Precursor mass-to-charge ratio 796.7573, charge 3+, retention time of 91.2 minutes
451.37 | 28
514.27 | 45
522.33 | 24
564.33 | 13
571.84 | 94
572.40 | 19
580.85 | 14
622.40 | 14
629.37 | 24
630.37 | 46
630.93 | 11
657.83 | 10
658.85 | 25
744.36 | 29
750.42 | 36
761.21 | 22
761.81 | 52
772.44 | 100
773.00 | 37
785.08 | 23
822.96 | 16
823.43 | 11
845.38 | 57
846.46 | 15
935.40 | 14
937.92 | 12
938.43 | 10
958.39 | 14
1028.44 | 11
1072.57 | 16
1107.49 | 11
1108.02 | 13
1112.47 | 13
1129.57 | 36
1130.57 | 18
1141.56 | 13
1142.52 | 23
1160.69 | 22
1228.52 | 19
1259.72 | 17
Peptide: (tmtpro)-SAGETPLTVVGNLTDDPELR - 0.99
Calculated monoisotopic mass: 2387.2505 Da; Explained intensity: 56%; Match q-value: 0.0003; Source protein: Single-stranded DNA-binding protein (KY5_2580, A0A291Q7S6); Position in protein: 2-21; Protein's organism: Streptomyces formicae
Ions assigned: 514.27 (y4+); 629.37 (y5+); 630.37 (b10++); 658.85 (b11++); 744.36 (y6+); 750.42 (b5+); 772.44 (b13++); 822.96 (b14++); 845.38 (y7+); 846.46 (y7+ M+1); 935.40 (y17++); 937.92 (b16++); 958.39 (y8+); 1072.57 (y9+); 1107.49 (b19++); 1129.57 (y10+); 1130.57 (y10+ M+1); 1160.69 (b9+); 1228.52 (y11+); 1259.72 (b10+)

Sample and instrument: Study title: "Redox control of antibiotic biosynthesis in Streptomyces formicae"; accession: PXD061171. Derived from Streptomyces formicae. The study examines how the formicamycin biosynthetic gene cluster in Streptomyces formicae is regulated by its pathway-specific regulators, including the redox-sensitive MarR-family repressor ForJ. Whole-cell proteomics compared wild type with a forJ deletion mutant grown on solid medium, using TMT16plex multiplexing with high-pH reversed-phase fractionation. Sample details: material: whole-cell biomass; medium: SFM agar; time: 5 days growth. Peptides were produced with trypsin as the protease. Acquisition details: instrument Orbitrap Eclipse, fragmentation CID. Fragment tolerance: 0.5 m/z.